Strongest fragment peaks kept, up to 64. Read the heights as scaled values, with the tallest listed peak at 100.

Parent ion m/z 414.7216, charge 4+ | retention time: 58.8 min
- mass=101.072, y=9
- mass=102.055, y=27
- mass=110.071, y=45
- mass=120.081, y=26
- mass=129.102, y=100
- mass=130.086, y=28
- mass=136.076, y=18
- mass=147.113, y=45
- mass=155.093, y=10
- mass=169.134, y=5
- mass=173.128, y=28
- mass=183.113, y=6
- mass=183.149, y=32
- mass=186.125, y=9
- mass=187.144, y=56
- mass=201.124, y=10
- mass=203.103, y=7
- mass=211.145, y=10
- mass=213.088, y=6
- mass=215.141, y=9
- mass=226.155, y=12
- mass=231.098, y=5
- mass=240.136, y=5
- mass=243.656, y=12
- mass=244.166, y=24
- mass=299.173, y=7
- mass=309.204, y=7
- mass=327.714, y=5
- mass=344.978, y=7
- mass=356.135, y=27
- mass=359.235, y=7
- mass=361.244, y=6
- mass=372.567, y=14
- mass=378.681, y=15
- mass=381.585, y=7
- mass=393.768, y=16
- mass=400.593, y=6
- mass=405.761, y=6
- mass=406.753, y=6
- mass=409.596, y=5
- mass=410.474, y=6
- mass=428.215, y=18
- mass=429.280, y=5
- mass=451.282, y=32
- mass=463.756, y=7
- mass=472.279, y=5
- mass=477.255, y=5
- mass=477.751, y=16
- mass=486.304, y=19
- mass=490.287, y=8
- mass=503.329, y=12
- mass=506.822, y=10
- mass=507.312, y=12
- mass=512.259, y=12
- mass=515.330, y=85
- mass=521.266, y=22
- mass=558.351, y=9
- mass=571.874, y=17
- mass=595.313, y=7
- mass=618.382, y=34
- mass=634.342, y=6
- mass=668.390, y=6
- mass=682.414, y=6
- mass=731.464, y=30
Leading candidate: HW(diox)PFRVVSEGGKPK
Probability: 90%
Mods: dioxidation on W2; Monoisotopic mass: 1654.8580 Da; Backbone bonds with an ion: 9 of 13; Order taken from the database: H1-W2, P3-R5, G11-K12
Matched peaks:
102.055 → imm. E
110.071 → imm. H
120.081 → imm. F
129.102 → y1-H2O+
130.086 → y1-NH3+
147.113 → y1+
215.141 → y4++
226.155 → y2-H2O+
243.656 → y5++
244.166 → y2+
299.173 → y6-H2O++
356.135 → b2+
378.681 → b5++
428.215 → b6++
429.280 → y4+
477.751 → b7++
486.304 → y5+
512.259 → b8-H2O++
521.266 → b8++

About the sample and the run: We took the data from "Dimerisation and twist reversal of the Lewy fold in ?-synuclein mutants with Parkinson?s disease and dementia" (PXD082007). Source species: Homo sapiens. Recorded for this sample: material: brain; extract: sarkosyl-insoluble fraction; clinical group: Parkinson's disease; method: label-free LC-MS/MS, Q Exactive Plus. Enzyme used for proteolysis: trypsin. How were the ions fragmented? By HCD.